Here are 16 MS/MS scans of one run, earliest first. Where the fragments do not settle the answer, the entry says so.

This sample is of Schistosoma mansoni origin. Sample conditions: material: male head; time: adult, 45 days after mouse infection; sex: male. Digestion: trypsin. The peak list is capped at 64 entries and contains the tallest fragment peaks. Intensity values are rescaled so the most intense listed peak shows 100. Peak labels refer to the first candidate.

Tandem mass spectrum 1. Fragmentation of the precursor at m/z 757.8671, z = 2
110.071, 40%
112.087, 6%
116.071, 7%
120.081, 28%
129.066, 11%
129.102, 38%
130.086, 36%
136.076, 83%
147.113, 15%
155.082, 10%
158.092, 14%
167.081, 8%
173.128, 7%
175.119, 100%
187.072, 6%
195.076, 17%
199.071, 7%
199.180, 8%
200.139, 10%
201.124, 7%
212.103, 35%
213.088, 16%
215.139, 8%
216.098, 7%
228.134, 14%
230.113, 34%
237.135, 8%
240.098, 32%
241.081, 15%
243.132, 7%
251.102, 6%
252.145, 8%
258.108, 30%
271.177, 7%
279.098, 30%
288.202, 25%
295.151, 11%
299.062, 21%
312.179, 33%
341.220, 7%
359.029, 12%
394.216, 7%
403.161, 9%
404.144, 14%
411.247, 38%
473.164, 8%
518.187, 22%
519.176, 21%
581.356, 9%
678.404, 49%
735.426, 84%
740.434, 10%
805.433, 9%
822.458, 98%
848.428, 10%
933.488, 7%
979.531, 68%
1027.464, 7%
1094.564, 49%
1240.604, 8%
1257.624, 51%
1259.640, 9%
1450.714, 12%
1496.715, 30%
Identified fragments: 175.12 = y1 | 312.18 = y2 | 411.25 = y3 | 979.53 = y9 | 1094.56 = y10 | 1257.62 = y11 | 258.11 = b2 | 158.09 = y1-17 | 295.15 = y2-17 | 394.22 = y3-17 | 1240.60 = y11-17 | 240.10 = b2-18 | 241.08 = b2-17 | 403.16 = b3-18 | 404.14 = b3-17 | 518.19 = b4-18 | 519.18 = b4-17 | 230.11 = a2 | 155.08 = internal GP | 237.14 = internal VH | 251.10 = internal YD-28 | 279.10 = internal YD | 110.07 = imm(H) | 112.09 = imm(R-17) | 136.08 = imm(Y)
Top hit: QEYDE[+14.0157]SGPAIVHR (prob. 80%)

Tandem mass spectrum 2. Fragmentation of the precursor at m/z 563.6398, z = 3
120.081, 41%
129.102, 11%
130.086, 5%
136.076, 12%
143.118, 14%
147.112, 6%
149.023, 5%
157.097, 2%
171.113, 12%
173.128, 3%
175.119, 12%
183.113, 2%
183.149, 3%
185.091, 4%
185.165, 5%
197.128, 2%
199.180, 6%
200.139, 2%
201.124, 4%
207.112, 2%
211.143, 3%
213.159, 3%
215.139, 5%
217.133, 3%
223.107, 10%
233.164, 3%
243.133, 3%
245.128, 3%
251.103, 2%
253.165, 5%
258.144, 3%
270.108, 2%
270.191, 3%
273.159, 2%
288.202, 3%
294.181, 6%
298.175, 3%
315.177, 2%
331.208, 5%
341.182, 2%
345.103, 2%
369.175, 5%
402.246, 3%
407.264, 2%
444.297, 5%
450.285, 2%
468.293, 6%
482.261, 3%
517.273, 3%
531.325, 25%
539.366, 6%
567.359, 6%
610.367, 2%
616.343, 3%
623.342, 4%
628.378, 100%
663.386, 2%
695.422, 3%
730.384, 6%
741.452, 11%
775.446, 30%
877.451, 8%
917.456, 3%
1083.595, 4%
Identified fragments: 147.11 = y1 | 294.18 = y2 | 407.26 = y3 | 270.19 = b2 | 468.29 = b4 | 567.36 = b5 | 695.42 = b6 | 129.10 = y1-18 | 130.09 = y1-17 | 253.17 = b2-17 | 175.12 = b3-18^2 | 450.29 = b4-18 | 539.37 = a5 | 298.18 = internal PTV | 345.10 = internal DGGD | 120.08 = imm(F)
Top hit: IRPTVQEDGGDIIFK as its M+1 isotope (prob. 95%)
PTMs: none
Bond coverage: 7 of 14
Organism: Schistosoma mansoni

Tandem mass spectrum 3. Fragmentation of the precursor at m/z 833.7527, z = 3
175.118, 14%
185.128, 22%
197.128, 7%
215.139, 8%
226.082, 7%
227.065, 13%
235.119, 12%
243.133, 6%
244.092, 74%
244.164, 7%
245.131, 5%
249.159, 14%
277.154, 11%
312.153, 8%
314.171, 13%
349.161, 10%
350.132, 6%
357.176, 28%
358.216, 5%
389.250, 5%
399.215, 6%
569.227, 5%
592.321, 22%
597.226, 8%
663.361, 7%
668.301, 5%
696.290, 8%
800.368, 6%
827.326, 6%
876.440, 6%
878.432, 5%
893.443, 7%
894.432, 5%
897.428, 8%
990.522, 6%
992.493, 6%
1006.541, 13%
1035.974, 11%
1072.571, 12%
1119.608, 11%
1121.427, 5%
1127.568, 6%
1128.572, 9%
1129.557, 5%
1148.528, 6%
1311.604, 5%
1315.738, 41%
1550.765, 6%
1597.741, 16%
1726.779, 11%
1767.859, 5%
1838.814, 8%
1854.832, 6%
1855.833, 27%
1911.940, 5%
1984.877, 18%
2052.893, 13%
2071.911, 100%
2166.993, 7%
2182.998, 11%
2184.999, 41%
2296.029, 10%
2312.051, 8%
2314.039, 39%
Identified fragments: 244.16 = y2 | 592.32 = y5 | 663.36 = y6 | 893.44 = y8 | 1006.54 = y9 | 1119.61 = y10 | 1315.74 = y12 | 1911.94 = y17 | 244.09 = b2 | 357.18 = b3 | 226.08 = b2-18 | 227.07 = b2-17 | 349.16 = internal PHN
Top hit: DQLMVNSEEHPVLLTEAPHNPK as its M+1 isotope (prob. 80%); else DQLMVN[+0.9840]SEEHPVLLTEAPHNPK (prob. 5%)
Organism: Schistosoma mansoni

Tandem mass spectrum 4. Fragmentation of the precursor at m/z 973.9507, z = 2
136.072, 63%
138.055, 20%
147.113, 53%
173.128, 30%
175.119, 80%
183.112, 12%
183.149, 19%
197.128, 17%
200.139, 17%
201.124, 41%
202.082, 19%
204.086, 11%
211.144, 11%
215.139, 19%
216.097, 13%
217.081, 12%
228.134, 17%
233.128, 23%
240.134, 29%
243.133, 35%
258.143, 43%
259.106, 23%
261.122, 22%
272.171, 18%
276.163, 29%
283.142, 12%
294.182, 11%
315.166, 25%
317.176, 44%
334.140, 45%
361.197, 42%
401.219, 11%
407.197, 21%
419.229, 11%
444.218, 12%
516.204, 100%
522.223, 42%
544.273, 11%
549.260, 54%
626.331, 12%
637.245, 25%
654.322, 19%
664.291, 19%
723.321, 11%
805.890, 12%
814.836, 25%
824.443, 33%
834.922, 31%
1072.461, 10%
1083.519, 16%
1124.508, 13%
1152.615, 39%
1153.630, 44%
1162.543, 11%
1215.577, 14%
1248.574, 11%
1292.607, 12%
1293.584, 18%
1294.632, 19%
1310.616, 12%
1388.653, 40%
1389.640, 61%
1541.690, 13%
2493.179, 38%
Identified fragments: 147.11 = y1 | 407.20 = y3 | 522.22 = y4 | 637.25 = y5 | 1293.58 = y11 | 261.12 = b2 | 654.32 = b5 | 824.44 = b7 | 258.14 = y2-18 | 233.13 = a2 | 626.33 = a5
Top hit: YPIE[+14.0157]HGIVSNWDDMEK (prob. 40%)

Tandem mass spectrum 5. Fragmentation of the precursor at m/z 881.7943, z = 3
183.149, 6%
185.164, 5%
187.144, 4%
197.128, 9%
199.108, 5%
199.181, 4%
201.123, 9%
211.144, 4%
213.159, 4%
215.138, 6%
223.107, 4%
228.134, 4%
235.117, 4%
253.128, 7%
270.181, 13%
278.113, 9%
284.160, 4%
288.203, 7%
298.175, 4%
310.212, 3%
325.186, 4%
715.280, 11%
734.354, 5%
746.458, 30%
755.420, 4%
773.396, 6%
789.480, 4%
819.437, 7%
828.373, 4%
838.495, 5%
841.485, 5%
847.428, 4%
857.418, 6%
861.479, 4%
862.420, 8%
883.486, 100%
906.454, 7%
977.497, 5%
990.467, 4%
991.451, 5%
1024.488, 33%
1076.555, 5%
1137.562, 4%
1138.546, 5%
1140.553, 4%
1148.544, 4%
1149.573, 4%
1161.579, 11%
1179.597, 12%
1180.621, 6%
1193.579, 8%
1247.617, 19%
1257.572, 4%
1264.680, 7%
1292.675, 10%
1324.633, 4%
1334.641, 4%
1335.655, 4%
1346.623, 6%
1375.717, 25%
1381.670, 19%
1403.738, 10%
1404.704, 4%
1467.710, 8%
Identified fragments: 253.13 = y2 | 715.28 = y6 | 828.37 = y7 | 1024.49 = y9 | 1137.56 = y10 | 1179.60 = b12 | 1292.68 = b13 | 235.12 = y2-18 | 1076.56 = y21-17^2 | 211.14 = b2-17 | 298.18 = b3-17 | 1161.58 = b12-18 | 1375.72 = b14-18 | 1264.68 = a13 | 228.13 = internal IGG | 270.18 = internal VIG | 310.21 = internal PVI
Top hit: KVSC[+57.0215]PVIGGHSGITILPVISQC[+57.0215]SPH (prob. 90%)
PTMs: carbamidomethylation on C4 and carbamidomethylation on C22
Error: -2.3 ppm
Bond coverage: 7 of 24
Organism: Schistosoma mansoni
Cleavage: one end was not made by the enzyme

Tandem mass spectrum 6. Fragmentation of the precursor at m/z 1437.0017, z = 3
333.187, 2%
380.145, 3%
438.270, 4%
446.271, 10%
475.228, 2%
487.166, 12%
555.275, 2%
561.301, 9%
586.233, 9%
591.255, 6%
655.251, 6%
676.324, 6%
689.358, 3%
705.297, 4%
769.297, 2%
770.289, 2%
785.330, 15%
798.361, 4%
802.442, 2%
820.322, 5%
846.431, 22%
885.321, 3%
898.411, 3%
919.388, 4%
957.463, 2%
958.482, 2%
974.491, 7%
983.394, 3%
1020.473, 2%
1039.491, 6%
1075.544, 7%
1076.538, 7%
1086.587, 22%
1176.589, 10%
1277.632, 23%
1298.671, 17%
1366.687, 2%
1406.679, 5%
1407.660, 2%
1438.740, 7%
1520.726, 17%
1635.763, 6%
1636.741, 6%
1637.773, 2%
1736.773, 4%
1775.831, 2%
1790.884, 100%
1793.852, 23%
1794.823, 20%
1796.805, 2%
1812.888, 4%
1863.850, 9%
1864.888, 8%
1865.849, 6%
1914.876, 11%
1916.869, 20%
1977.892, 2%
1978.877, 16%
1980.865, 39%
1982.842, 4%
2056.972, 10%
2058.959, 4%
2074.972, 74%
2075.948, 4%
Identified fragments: 475.23 = y4 | 689.36 = y6 | 802.44 = y7 | 1086.59 = y10 | 1298.67 = y12 | 1790.88 = y16 | 1794.82 = y33^2 | 2058.96 = b38-17^2 | 380.15 = internal SYE
Top hit: LC[+57.0215]YVALDFEQEM[+15.9949]GTAASSSALEKSYELPDGQVITIGNER as its M+1 isotope (prob. 55%)

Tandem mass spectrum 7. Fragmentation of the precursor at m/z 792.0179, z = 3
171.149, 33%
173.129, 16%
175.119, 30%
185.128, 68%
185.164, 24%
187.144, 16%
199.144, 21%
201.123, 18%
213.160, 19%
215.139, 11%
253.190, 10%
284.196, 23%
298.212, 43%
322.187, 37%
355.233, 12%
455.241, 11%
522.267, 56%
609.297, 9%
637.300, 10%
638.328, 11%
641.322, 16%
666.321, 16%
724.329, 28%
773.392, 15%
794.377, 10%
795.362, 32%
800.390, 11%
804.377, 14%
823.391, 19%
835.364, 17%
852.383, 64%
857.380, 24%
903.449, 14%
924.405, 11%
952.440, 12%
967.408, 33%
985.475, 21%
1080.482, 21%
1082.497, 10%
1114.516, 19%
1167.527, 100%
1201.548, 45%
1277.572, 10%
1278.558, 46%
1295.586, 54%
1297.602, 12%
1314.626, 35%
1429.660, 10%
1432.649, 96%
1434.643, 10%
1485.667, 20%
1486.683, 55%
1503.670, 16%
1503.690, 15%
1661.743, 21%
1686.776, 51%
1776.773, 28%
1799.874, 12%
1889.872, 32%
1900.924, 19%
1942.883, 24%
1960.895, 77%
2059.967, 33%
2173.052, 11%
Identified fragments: 175.12 = y1 | 823.39 = y7 | 952.44 = y8 | 455.24 = b4 | 641.32 = b5 | 804.38 = b6 | 903.45 = b7
Top hit: AFVHWYVGEGM[+15.9949]EEGE[+14.0157]FTEAR (prob. 20%); else AFVHWYVGEGM[+15.9949]EEGEFTE[+14.0157]AR (prob. 20%)

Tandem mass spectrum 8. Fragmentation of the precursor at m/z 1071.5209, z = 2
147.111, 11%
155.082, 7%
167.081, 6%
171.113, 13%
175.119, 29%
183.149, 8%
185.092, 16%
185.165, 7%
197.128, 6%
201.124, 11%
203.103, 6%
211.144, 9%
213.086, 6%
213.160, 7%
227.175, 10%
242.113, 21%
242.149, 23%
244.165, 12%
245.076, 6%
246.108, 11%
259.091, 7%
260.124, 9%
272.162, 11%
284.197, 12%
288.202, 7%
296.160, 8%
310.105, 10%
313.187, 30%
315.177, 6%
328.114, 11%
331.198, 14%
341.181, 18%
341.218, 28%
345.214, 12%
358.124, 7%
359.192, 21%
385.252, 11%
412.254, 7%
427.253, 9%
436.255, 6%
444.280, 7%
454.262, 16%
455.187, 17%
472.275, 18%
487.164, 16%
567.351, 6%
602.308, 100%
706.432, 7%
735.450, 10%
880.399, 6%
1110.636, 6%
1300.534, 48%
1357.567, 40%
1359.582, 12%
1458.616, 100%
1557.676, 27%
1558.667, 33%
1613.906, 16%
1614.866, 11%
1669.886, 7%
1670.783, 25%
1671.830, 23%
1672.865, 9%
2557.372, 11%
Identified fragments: 175.12 = y1 | 288.20 = y2 | 385.25 = y3 | 602.31 = y5 | 880.40 = y7 | 1300.53 = y10 | 1357.57 = y11 | 1458.62 = y12 | 1557.68 = y13 | 1670.78 = y14 | 246.11 = b3 | 359.19 = b4 | 472.28 = b5 | 341.18 = b4-18 | 454.26 = b5-18 | 567.35 = b6-18 | 331.20 = a4 | 444.28 = a5 | 155.08 = internal GP | 171.11 = internal GL | 183.15 = internal PL-28 | 185.17 = internal LV-28 | 201.12 = internal VT | 211.14 = internal PL | 213.16 = internal LV | 227.18 = internal LL | 272.16 = internal TGL | 284.20 = internal GLL | 487.16 = internal YC[+57.0215]Y | 1558.67 = y13 isotope
Top hit: STGLLLVTGPYC[+57.0215]YN[+0.9840]GC[+57.0215]PLR (prob. 98%)
PTMs: carbamidomethylation on C12, deamidation on N14 and carbamidomethylation on C16
Error: -0.6 ppm
Bond coverage: 12 of 18
Organism: Schistosoma mansoni

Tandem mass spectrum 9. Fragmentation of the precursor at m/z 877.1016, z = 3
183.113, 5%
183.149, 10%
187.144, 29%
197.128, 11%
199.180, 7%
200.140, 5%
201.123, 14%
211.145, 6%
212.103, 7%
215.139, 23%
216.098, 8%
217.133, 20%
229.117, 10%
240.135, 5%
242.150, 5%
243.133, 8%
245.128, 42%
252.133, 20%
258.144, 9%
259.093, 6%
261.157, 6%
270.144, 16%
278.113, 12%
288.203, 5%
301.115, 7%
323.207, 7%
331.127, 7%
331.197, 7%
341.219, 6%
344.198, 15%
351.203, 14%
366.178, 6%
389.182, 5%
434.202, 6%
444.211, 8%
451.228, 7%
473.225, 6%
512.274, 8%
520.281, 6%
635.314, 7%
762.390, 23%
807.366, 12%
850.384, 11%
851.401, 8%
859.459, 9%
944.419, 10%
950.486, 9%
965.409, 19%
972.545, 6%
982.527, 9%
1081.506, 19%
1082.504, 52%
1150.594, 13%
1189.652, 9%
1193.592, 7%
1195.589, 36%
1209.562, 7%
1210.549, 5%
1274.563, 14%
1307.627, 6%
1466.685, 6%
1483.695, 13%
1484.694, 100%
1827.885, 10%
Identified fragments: 520.28 = y4 | 635.31 = y5 | 807.37 = y7 | 944.42 = y8 | 1274.56 = y11 | 1484.69 = y13 | 1827.89 = y16 | 434.20 = b4 | 258.14 = y2-18 | 252.13 = y4-17^2 | 1466.69 = y13-18 | 344.20 = internal VPF
Top hit: VGYNPATVPFVPISGWHGDN[+0.9840]MIEK (prob. 90%)
PTMs: deamidation on N20
Error: +5.6 ppm
Bond coverage: 8 of 23

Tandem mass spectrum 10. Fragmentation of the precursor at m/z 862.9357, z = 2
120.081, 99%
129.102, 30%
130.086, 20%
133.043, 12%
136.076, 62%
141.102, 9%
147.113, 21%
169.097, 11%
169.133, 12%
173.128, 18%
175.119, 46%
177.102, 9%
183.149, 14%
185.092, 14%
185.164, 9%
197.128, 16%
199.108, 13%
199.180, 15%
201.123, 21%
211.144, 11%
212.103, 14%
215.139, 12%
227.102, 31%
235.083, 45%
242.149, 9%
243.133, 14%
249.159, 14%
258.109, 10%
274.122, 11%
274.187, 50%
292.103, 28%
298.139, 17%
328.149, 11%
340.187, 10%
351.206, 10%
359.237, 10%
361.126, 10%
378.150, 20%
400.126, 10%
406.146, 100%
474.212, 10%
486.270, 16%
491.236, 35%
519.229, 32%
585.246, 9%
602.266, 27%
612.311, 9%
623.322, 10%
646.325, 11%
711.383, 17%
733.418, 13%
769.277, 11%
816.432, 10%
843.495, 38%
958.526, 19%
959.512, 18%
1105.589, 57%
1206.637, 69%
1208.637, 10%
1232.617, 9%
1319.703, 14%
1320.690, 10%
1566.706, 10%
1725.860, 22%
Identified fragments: 175.12 = y1 | 359.24 = y3 | 843.50 = y7 | 958.53 = y8 | 1105.59 = y9 | 1206.64 = y10 | 1319.70 = y11 | 235.08 = b2 | 292.10 = b3 | 406.15 = b4 | 519.23 = b5 | 602.27 = b6-18 | 378.15 = a4 | 491.24 = a5 | 197.13 = internal LT-18 | 215.14 = internal LT | 243.13 = internal EI | 120.08 = imm(F)
Top hit: HN[-17.0265]GNLTFDEIIEIAR (prob. 70%)

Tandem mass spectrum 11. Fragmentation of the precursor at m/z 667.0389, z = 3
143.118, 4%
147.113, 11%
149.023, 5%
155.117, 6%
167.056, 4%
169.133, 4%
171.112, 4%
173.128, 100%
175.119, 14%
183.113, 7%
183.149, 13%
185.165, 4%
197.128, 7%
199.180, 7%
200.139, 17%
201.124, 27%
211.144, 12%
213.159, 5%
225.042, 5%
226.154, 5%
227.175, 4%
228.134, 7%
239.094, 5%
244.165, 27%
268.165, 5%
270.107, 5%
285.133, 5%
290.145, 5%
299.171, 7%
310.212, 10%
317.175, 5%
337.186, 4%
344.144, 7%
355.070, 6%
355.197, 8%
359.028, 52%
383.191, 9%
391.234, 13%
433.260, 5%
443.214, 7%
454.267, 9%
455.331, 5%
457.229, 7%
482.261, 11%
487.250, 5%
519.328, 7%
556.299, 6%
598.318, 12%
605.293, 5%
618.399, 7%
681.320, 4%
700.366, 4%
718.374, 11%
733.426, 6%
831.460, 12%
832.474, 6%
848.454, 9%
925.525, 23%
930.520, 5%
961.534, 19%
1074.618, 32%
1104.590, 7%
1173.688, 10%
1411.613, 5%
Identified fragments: 147.11 = y1 | 244.17 = y2 | 391.23 = y3 | 519.33 = y4 | 618.40 = y5 | 733.43 = y6 | 848.45 = y7 | 961.53 = y8 | 1074.62 = y9 | 1173.69 = y10 | 201.12 = b2 | 226.15 = y2-18 | 183.11 = b2-18 | 173.13 = a2 | 183.15 = internal PL-28 | 185.17 = internal LV-28 | 199.18 = internal IL-28 | 211.14 = internal PL | 213.16 = internal LV | 227.18 = internal IL | 268.17 = internal GPL | 270.11 = internal N[+0.9840]GP | 310.21 = internal PLV | 344.14 = internal LDD | 383.19 = internal N[+0.9840]GPL | 443.21 = internal LDDV | 457.23 = internal ILDD
Top hit: TVSGVN[+0.9840]GPLVILDDVKFPK (prob. 90%)
PTMs: deamidation on N6
Error: -4.4 ppm
Bond coverage: 11 of 18
Organism: Schistosoma mansoni

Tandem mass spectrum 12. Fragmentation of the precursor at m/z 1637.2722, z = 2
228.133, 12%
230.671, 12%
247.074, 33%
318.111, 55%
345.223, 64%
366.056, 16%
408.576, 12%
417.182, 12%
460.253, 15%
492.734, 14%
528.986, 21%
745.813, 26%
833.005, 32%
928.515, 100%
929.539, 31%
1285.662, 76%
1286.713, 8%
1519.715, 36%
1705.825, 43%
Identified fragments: 345.22 = y3 | 460.25 = y4 | 928.52 = y8 | 1285.66 = y11 | 247.07 = b2 | 318.11 = b3 | 417.18 = b4 | 1705.83 = y14-18 | 228.13 = internal VQ
Top hit: DMAVATGGIVFGDEADM[+15.9949]YKLEDVQLQDLGR as its M+1 isotope (prob. 60%)

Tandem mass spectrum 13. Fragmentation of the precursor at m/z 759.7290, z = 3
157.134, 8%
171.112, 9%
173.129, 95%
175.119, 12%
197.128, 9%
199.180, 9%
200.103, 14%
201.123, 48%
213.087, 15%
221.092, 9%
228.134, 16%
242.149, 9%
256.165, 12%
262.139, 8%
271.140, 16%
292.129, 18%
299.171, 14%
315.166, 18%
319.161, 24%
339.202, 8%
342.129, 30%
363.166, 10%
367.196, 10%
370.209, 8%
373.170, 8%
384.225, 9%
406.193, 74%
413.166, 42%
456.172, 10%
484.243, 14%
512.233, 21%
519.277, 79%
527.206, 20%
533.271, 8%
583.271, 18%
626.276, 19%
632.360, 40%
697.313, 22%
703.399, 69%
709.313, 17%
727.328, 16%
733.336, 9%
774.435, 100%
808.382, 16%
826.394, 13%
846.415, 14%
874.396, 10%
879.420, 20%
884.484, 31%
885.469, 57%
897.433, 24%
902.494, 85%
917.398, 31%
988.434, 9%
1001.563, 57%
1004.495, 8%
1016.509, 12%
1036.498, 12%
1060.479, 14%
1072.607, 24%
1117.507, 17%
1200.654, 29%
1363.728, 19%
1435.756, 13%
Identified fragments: 774.44 = y16^2 | 201.12 = b2 | 315.17 = b3 | 727.33 = b7 | 826.39 = b8 | 897.43 = b9 | 1060.48 = b10 | 1117.51 = b11 | 709.31 = b7-18 | 808.38 = b8-18 | 879.42 = b9-18 | 173.13 = a2 | 200.10 = internal GAA | 242.15 = internal AVA | 256.17 = internal AAI | 271.14 = internal QAA | 292.13 = internal AYG | 299.17 = internal AVQ | 342.13 = internal PDE | 363.17 = internal AYGA | 370.21 = internal AAVQ | 384.23 = internal QAAI | 413.17 = internal PDEA | 456.17 = internal NPDE | 512.23 = internal PDEAV | 583.27 = internal PDEAVA
Top hit: SINPDEAVAYGAAVQAAILSGEK as its M+3 isotope (prob. 60%)

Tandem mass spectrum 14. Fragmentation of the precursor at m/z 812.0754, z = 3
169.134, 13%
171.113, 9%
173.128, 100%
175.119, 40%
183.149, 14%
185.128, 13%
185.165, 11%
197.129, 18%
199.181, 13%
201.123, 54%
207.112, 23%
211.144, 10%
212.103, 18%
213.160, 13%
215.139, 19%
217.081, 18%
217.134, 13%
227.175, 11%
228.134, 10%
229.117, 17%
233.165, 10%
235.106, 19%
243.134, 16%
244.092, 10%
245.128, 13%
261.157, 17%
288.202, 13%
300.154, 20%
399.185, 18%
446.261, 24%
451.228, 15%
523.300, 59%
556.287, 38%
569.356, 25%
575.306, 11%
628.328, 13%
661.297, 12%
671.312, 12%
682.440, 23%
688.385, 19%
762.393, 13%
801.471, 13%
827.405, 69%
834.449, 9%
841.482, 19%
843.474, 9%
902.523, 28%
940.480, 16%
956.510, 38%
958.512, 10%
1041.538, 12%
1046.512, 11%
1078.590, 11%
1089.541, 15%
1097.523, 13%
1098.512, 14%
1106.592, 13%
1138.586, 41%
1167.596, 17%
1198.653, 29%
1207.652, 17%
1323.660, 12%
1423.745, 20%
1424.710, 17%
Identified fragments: 261.16 = y3 | 569.36 = b4 | 682.44 = b5 | 956.51 = b7 | 1167.60 = b9 | 661.30 = y7-64 | 575.31 = b9-18^2
Top hit: RWLLLC[+57.0215]NPNLSDLIM[+15.9949]EGMGGK as its M+1 isotope (prob. 35%); else RWLLLC[+57.0215]NPNLSDLIMEGM[+15.9949]GGK as its M+1 isotope (prob. 10%)

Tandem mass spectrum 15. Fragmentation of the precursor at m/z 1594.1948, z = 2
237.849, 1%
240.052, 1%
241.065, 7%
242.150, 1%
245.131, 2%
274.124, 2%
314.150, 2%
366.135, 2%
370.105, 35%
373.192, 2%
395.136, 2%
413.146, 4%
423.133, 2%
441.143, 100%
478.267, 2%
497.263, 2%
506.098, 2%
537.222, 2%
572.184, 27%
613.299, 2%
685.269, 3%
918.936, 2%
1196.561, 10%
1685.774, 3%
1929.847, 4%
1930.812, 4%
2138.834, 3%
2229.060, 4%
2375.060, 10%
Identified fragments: 478.27 = y4 | 1196.56 = y10 | 1930.81 = y17 | 2375.06 = y21 | 241.07 = b2 | 370.11 = b3 | 441.14 = b4 | 572.18 = b5 | 685.27 = b6 | 423.13 = b4-18 | 413.15 = a4 | 242.15 = internal LQ | 245.13 = internal ML | 373.19 = internal MLQ
Top hit: C[+39.9949]PEAMLQPSFLGMEC[+57.0215]SGIHETTYSSIMK (prob. 40%)

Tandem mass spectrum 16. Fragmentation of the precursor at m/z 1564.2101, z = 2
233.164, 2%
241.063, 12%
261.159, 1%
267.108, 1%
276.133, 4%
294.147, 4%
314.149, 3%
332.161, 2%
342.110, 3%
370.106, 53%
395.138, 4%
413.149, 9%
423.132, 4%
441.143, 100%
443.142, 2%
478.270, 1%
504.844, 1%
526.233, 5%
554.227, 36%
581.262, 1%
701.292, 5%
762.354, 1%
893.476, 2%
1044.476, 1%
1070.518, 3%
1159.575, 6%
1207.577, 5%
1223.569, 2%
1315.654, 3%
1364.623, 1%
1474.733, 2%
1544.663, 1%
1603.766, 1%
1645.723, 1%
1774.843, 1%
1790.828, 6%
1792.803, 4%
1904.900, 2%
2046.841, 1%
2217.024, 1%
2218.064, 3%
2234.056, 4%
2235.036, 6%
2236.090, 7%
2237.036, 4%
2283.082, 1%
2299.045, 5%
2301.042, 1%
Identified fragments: 478.27 = y4 | 1070.52 = y9 | 1207.58 = y10 | 2299.05 = y21 | 241.06 = b2 | 370.11 = b3 | 441.14 = b4 | 554.23 = b5 | 701.29 = b6 | 1790.83 = y17-64 | 423.13 = b4-18 | 342.11 = a3 | 413.15 = a4 | 526.23 = a5 | 233.16 = internal LF-28 | 261.16 = internal LF | 267.11 = internal HE | 276.13 = internal FQ | 314.15 = internal PSF-18 | 332.16 = internal PSF
Top hit: C[+39.9949]PEALFQPSFLGM[+15.9949]ESAGVHETTFNSIMK (prob. 35%)